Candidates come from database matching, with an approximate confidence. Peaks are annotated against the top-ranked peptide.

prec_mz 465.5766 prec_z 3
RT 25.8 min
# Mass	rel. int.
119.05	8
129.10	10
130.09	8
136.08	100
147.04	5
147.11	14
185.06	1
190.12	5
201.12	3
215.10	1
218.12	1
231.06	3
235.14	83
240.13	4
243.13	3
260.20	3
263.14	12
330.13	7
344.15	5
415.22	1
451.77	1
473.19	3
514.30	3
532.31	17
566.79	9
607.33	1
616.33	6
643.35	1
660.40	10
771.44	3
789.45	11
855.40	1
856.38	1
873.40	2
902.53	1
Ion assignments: 129.10 (y1-H2O); 130.09 (y1-NH3); 136.08 (imm(Y)); 147.11 (y1); 215.10 (VD internal); 231.06 (DD internal); 235.14 (a2); 243.13 (IE internal); 260.20 (y2); 263.14 (b2); 330.13 (VDD internal); 344.15 (DDI internal); 451.77 (y8 2+); 473.19 (DDIE internal); 514.30 (y5-H2O); 532.31 (y5); 566.79 (y10 2+); 607.33 (y11-H2O 2+); 616.33 (y11 2+); 660.40 (y6); 771.44 (y7-H2O); 789.45 (y7); 902.53 (y8)
Proposed peptide: YVDDIEKGNTIK (more likely than not); or YVDDIQ[+0.9840]KGNTIK (less likely)

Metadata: Organism(s): Homo sapiens. Digestion of the proteins employed trypsin. Fragment ions were generated by HCD.